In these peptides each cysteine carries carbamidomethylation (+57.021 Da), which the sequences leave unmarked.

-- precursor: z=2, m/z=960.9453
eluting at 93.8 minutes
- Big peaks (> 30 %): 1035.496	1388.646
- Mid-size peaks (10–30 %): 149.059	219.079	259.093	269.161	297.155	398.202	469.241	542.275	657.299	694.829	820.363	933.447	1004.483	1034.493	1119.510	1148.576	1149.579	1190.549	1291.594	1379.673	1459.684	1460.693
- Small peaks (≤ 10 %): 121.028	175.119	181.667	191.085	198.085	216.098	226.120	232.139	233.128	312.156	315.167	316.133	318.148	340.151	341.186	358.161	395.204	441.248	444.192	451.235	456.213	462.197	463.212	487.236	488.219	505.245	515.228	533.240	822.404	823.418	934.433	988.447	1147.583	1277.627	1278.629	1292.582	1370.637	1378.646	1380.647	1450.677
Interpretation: AGSVM[Oxidation]APTADALYDFYGR
Chance of being right: 99%
Mods: oxidation on M5 | Cleavages seen: 15 of 17 | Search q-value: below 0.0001 | Residues whose order the peaks leave open: A1-S3
Ions assigned: 175.119 (y1); 232.139 (y2); 395.204 (y3); 542.275 (y4); 657.299 (y5); 820.363 (y6); 933.447 (y7); 1004.483 (y8); 1119.510 (y9); 1190.549 (y10); 1291.594 (y11); 1388.646 (y12); 694.829 (y12 2+); 1459.684 (y13); 216.098 (b3); 315.167 (b4); 462.197 (b5); 533.240 (b6); 988.447 (b11); 1370.637 (y12-H2O); 198.085 (b3-H2O); 297.155 (b4-H2O); 398.202 (b5-CH4SO); 444.192 (b5-H2O); 469.241 (b6-CH4SO); 515.228 (b6-H2O); 505.245 (a6); 191.085 (int(M[Oxidation]A-CO)); 219.079 (int(M[Oxidation]A)); 316.133 (int(M[Oxidation]AP)); 318.148 (int(VM[Oxidation]A)); 1460.693 (y13 13C)

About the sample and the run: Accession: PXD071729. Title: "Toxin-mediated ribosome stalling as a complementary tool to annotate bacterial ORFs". The origin of the sample is Mycobacterium tuberculosis H37Rv. Protease for the digest: trypsin. Data acquired on Orbitrap Eclipse.